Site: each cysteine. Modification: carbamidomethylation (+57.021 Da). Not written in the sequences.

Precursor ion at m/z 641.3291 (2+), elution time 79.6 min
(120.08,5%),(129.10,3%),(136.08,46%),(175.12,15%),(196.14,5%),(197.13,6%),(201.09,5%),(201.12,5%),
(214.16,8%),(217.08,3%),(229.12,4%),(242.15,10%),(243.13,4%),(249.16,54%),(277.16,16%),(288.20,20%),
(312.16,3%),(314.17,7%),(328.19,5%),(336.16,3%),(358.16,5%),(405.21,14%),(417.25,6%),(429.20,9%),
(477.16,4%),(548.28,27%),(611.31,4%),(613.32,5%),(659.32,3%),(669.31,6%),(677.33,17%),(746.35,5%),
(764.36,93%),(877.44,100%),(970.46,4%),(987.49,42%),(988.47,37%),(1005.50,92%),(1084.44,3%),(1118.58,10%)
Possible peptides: {"YLQLSEMEIR": "99%"}
Modifications: none
Formula: C56H92N14O18S
Monoisotopic mass: 1280.6435 Da
Precursor error: +0.1 ppm
Bond coverage: 9 of 9
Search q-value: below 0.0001
Order not shown by the fragments: none
Peaks accounted for: 175.12: y1 +R; 288.20: y2 +I; 417.25: y3 +E; 548.28: y4 +M; 677.33: y5 +E; 764.36: y6 +S; 877.44: y7 +L; 1005.50: y8 +Q; 1118.58: y9 +L; 277.16: b2 +YL; 405.21: b3 +Q; 659.32: y5-H2O; 746.35: y6-H2O; 987.49: y8-H2O; 988.47: y8-NH3; 249.16: a2; 201.12: internal LS; 214.16: internal LQ-CO; 217.08: internal SE; 242.15: internal LQ; 243.13: internal EI; 477.16: internal SEME; 136.08: immonium Y

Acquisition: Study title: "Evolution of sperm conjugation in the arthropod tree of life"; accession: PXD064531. The protease here was trypsin. Data acquired on Orbitrap Fusion Lumos.